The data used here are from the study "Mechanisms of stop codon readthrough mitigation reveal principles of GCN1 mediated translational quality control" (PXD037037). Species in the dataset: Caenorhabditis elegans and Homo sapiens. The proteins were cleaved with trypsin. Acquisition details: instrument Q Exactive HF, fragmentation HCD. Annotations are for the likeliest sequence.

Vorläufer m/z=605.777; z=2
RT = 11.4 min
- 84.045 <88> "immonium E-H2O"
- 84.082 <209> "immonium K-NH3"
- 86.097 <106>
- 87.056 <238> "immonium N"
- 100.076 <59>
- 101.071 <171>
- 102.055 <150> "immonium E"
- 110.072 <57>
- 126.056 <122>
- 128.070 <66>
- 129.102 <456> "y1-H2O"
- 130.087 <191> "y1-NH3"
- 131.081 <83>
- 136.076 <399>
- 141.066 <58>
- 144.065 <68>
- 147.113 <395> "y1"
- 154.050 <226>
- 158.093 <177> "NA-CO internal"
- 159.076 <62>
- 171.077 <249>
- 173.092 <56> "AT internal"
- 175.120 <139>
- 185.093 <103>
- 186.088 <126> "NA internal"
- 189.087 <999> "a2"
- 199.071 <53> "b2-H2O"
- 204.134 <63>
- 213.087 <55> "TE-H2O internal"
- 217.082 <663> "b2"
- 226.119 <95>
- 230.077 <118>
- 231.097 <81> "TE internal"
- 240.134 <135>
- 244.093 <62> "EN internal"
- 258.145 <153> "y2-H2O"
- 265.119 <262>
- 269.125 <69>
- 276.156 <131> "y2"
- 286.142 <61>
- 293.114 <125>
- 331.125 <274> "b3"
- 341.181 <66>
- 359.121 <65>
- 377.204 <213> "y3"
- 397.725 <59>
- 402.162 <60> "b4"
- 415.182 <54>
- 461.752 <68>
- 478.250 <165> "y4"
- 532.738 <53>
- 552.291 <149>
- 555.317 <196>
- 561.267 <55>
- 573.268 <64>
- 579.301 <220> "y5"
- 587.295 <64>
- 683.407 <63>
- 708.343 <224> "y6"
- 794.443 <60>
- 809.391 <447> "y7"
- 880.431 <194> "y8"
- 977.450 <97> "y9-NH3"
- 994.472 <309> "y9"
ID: SENATETTTEK
P(correct): 99%
Mods: none
Formula: C47H79N13O24
Calculated monoisotopic mass: 1209.5361 Da
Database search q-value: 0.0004
Taxon: Caenorhabditis elegans
Order taken from the database: S1-E2